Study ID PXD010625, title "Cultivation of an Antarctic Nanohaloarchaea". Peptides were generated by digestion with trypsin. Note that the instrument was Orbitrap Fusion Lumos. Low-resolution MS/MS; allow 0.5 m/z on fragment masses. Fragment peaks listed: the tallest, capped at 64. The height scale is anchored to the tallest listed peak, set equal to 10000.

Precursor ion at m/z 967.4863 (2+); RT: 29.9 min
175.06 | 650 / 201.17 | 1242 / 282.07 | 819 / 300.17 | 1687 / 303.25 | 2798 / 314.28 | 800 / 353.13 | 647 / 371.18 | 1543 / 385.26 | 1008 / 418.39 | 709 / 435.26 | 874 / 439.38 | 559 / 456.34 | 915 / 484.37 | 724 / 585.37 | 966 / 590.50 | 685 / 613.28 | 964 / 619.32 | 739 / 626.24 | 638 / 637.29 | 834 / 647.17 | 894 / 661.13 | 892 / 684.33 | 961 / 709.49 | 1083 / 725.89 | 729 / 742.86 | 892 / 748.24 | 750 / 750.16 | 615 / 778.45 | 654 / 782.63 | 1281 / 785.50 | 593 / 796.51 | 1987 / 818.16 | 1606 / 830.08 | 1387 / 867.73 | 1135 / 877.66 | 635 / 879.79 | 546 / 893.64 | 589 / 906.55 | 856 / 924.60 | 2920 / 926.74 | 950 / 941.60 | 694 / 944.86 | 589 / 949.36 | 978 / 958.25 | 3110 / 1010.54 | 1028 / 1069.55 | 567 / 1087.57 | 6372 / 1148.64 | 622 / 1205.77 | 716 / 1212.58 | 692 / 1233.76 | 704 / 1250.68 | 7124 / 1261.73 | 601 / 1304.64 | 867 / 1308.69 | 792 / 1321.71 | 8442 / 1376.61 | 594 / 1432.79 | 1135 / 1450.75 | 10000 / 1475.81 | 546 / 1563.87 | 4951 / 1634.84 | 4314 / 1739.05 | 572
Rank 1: EAVALQ(+0.98)AYYQSYKDKR (99%)
Elemental formula: C87H132N22O28; Calculated mass: 1932.9581 Da; Share of listed intensity explained: 77%
Fragment annotation:
175.06: y1
201.17: b2
282.07: b3-H2O
300.17: b3
303.25: y2
353.13: b4-H2O
371.18: b4
418.39: y3
456.34: a5
484.37: b5
585.37: a6
613.28: b6
684.33: b7
709.49: y5
725.89: y11^2+
778.45: y6-H2O
782.63: y12^2+
796.51: y6
818.16: y13^2+
867.73: y14^2+
906.55: y7-H2O
924.60: y7
958.25: prec-H2O^2+
1010.54: b9
1069.55: y8-H2O
1087.57: y8
1233.76: y9-NH3
1250.68: y9
1304.64: y10-NH3
1321.71: y10
1432.79: y11-H2O
1450.75: y11
1563.87: y12
1634.84: y13